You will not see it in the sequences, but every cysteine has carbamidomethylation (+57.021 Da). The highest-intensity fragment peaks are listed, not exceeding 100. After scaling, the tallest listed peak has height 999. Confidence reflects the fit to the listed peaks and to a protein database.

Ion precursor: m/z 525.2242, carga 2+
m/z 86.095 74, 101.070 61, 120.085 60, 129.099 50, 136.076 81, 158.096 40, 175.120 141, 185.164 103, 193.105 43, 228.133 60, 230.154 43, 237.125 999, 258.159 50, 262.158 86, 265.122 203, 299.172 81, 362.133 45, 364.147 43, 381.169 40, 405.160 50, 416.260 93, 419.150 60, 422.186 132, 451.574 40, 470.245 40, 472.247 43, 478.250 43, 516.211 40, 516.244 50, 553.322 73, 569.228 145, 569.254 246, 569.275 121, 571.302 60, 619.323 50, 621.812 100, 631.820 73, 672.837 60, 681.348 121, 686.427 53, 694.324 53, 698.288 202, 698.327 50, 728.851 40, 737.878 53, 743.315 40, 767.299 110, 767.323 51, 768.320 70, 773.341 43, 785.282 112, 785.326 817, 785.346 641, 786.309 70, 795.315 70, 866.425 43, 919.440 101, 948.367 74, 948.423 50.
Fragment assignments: y1 175.120; y3 422.186; y4 569.254; y5 698.288; y6 785.326; b2 265.122; y1-NH3 158.096; y3-NH3 405.160; y6-H2O 767.323; a2 237.125; precursor-H2O++ 516.211; imm Y 136.076
Plausible peptides:
1. TYSEFCSR | 0.99
PTMs: only the fixed ones; Chemical formula: C44H64N12O16S; Calculated mass: 1048.4284 Da; Precursor mass error: +5.2 ppm; Share of listed intensity explained: 45%; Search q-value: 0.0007; From protein: Rho guanine nucleotide exchange factor 2 (ARHGEF2, Q92974)

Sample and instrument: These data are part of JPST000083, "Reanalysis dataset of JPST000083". The sample was taken from Homo sapiens. The sample: strain: 414C2 induced pluripotent stem cell line; material: cells. The digestion used trypsin. Mass spectrometer: TripleTOF 5600.